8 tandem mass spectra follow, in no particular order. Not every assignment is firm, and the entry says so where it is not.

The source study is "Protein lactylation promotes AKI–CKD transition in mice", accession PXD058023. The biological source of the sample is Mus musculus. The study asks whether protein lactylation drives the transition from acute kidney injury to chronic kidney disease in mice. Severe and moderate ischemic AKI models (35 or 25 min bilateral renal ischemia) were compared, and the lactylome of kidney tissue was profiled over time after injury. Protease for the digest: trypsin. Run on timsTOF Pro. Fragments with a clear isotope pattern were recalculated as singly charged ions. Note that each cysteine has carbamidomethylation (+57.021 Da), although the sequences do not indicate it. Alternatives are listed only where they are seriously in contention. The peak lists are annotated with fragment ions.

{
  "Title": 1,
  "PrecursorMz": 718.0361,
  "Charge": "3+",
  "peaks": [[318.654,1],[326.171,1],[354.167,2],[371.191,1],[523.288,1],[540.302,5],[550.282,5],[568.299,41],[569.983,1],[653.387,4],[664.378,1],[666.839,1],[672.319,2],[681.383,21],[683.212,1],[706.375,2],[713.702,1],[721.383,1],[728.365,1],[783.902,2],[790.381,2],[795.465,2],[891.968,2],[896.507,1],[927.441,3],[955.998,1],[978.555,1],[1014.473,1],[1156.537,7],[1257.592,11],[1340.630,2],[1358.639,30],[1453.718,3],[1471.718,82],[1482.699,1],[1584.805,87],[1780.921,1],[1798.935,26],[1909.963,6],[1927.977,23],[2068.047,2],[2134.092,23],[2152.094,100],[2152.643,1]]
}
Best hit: no peptide assigned

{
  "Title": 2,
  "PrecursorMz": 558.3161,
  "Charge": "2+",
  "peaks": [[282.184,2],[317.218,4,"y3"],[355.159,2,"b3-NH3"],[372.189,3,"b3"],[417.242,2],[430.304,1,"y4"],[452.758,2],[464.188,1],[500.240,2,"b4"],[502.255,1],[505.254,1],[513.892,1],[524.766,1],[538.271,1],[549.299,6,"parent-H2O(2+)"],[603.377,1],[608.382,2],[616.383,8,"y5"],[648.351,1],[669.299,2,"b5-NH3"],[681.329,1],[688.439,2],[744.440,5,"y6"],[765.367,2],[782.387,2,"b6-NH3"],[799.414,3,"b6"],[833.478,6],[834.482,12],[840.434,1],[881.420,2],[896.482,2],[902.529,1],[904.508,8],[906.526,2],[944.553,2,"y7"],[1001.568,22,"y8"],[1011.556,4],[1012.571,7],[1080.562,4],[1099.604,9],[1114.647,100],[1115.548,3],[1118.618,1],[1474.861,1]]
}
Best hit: NGK[Lactyl]QWLLGK
Match confidence: 0.75
Also possible: none close

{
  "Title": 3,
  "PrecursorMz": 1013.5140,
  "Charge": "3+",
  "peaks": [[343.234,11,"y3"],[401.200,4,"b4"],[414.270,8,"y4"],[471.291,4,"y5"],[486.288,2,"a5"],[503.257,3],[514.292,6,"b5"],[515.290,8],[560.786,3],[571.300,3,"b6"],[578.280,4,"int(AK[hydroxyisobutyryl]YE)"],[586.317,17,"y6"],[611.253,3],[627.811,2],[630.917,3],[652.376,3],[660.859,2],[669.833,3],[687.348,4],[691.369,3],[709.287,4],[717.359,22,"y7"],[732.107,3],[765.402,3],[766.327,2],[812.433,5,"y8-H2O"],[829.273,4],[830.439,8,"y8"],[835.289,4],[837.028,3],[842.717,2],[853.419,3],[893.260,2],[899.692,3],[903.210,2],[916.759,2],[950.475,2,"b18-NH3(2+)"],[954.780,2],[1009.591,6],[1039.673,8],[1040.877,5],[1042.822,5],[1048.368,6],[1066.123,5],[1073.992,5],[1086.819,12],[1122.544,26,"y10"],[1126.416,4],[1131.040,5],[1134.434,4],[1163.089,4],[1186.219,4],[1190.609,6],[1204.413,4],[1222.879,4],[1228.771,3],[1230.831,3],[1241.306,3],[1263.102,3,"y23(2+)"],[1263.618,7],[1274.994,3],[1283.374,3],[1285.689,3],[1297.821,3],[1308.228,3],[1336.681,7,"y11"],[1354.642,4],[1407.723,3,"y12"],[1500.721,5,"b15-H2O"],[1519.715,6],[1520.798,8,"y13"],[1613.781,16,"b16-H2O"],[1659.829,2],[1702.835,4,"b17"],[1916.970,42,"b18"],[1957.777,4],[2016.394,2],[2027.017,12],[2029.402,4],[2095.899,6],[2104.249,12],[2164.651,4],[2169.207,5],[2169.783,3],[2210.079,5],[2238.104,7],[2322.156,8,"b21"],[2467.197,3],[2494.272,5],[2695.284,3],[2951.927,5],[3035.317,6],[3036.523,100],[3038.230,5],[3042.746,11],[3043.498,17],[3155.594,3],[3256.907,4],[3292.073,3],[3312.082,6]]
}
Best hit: EITGIGPSTTTETETIAK[hydroxyisobutyryl]YEIMDGAPVK
Match confidence: 0.90
Also possible: none close
Precursor mass error: +4.9 ppm
Cleavages seen: 13 of 27
From protein: Vacuolar protein sorting-associated protein 26A (Vps26a, P40336)
Location: 215-242

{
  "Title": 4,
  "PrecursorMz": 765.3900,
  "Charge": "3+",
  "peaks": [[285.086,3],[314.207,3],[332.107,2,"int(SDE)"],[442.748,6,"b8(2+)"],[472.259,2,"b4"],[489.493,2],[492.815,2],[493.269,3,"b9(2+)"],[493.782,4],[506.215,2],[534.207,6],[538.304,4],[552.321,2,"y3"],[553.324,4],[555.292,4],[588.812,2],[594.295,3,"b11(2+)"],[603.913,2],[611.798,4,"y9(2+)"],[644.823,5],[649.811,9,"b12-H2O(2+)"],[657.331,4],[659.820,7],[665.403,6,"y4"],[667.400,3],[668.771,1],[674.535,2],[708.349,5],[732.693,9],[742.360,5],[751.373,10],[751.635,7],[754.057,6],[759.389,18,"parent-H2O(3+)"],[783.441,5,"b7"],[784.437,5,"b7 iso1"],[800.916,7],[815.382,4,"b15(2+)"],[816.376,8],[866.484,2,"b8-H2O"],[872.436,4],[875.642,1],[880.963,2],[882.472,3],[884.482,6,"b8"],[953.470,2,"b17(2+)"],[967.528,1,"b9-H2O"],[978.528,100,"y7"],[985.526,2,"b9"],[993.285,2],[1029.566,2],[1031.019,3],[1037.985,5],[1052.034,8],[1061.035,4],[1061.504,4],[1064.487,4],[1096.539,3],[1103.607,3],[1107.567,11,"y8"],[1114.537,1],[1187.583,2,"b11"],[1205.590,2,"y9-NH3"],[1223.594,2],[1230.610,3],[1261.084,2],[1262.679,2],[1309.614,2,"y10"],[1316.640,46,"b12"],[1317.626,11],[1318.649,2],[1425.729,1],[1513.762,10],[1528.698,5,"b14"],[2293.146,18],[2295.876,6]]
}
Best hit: DVTRPTITTSDEPDTLYK[hydroxyisobutyryl]R
Match confidence: 0.90
Also possible: none close
Precursor mass error: +1.9 ppm
Cleavages seen: 11 of 18
From protein: Small ribosomal subunit protein uS10m (Mrps10, Q80ZK0)
Location: 16-34

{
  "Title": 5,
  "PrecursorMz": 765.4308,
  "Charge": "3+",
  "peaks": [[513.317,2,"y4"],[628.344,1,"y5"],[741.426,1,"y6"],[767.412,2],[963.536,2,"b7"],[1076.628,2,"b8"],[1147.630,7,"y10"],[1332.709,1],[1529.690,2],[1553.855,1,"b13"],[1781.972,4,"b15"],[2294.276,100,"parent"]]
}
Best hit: RHQK[hydroxyisobutyryl]VVEIAPATHLDPQLR
Match confidence: 0.35
Also possible: none close

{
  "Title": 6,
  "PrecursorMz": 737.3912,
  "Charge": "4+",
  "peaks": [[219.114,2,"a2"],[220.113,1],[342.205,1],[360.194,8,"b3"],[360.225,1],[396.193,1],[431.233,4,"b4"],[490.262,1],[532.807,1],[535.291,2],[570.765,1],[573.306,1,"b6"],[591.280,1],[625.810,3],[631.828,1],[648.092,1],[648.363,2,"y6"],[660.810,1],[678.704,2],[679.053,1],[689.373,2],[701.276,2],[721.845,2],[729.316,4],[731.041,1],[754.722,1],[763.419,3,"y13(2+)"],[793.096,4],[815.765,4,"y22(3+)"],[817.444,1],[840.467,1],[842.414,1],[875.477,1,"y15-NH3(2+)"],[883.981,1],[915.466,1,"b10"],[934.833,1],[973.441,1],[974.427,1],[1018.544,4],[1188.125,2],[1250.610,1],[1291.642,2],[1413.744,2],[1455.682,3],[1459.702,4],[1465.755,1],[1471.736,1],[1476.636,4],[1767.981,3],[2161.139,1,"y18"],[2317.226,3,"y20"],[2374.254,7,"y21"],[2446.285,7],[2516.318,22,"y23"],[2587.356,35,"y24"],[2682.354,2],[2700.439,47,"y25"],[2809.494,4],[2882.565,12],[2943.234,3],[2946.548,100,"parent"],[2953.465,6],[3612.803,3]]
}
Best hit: M[Oxidation]VLAAAGGVEHQQLLDLAQK[Lactyl]HLSSVSR
Match confidence: 0.35
Also possible: none close

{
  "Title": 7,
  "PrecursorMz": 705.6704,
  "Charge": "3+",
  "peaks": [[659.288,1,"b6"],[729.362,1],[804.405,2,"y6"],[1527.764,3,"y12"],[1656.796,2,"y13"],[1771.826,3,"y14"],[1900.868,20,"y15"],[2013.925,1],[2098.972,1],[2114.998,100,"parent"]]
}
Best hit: TLEDEAK[hydroxyisobutyryl]THEAQIQEMR
Match confidence: 0.35
Also possible: none close

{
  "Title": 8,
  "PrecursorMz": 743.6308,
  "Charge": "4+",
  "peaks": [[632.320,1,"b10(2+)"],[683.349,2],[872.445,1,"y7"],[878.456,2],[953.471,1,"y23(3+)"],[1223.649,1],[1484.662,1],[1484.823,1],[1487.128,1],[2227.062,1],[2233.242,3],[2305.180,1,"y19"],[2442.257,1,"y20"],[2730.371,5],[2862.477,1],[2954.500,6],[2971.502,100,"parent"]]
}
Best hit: IETWHK[hydroxyisobutyryl]PDLGTQENVHKLEPEAWK
Match confidence: 0.20
Also possible: IETWHKPDLGTQENVHK[hydroxyisobutyryl]LEPEAWK 0.15